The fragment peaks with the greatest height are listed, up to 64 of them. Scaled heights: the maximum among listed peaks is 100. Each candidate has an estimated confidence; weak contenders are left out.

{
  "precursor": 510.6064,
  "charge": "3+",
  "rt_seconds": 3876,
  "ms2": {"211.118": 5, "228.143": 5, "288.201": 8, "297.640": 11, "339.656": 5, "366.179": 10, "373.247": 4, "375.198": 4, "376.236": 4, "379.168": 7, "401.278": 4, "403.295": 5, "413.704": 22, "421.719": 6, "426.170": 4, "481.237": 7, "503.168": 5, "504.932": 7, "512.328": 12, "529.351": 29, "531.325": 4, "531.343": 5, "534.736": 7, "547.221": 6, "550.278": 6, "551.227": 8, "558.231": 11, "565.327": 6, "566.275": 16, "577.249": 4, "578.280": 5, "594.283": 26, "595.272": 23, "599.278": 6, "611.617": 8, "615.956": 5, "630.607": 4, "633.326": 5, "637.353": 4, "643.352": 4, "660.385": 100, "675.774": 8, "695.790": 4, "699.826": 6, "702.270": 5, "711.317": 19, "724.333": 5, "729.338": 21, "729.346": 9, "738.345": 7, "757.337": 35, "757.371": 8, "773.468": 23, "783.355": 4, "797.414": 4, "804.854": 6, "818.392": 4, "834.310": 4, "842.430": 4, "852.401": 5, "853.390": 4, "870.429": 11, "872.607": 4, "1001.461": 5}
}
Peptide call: ARHDNYLMQLLR (confidence 0.99)
Calculated monoisotopic mass: 1528.7933 Da | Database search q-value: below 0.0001 | Protein: Dipeptidyl-peptidase (SAMN05444388_103407, A0A1M5LBB3) | Species: Flavobacterium johnsoniae | Observed mass: 1528.797 Da | Residues whose order the peaks leave open: A1-R2, H3-N5, Q9-L10, L11-R12
Peak identities:
  211.118 b2-NH3
  228.143 b2
  288.201 y2
  297.640 b5(2+)
  379.168 b6(2+)
  504.932 parent-NH3(3+)
  512.328 y4-NH3
  529.351 y4
  566.275 a5
  577.249 b5-NH3
  594.283 b5
  643.352 y5-NH3
  660.385 y5
  729.338 a6
  757.337 b6
  773.468 y6
  842.430 a7
  852.401 b7-H2O
  853.390 b7-NH3
  870.429 b7
  1001.461 b8

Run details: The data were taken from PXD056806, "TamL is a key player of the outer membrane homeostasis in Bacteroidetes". The sample was sourced from Flavobacterium johnsoniae. Experimental condition: medium: CYE medium. The protease used was trypsin. Source instrument: timsTOF Pro.